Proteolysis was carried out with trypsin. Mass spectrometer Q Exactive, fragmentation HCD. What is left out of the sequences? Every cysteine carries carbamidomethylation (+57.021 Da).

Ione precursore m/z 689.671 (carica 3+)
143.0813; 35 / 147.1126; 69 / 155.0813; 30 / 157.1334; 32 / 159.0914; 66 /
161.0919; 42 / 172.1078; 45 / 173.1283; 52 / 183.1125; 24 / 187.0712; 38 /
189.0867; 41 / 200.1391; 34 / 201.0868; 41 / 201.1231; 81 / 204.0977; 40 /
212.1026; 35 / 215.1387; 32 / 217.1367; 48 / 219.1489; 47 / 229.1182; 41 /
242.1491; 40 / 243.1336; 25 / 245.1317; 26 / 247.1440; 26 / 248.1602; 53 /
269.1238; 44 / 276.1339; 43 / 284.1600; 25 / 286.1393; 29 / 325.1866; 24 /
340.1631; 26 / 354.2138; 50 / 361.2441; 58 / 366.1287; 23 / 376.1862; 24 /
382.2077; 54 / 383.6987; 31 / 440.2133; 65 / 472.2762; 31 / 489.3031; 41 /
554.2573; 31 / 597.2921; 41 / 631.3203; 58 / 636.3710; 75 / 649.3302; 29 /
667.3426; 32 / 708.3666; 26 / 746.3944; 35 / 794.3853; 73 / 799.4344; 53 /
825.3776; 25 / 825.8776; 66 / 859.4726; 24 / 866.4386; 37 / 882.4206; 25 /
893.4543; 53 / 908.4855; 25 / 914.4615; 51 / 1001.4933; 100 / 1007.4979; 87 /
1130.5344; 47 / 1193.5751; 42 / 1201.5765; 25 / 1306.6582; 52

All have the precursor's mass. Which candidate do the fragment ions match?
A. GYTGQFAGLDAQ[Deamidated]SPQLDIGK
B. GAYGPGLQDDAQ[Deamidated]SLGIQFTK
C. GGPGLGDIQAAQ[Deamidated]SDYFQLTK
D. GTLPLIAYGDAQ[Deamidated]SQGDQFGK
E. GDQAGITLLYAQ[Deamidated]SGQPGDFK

C.

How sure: near certain
Annotation:
147.1126,y1
212.1026,b3
248.1602,y2
269.1238,b4
286.1393,internal LGD
325.1866,internal GPGL
354.2138,a5
361.2441,y3
366.1287,internal SDY
382.2077,b5
440.2133,internal PGLGD
472.2762,y4-NH3
489.3031,y4
554.2573,b7
636.3710,y5
649.3302,b8-H2O
667.3426,b8
799.4344,y6
866.4386,b10
914.4615,y7
1001.4933,y8
1130.5344,y9
1201.5765,y10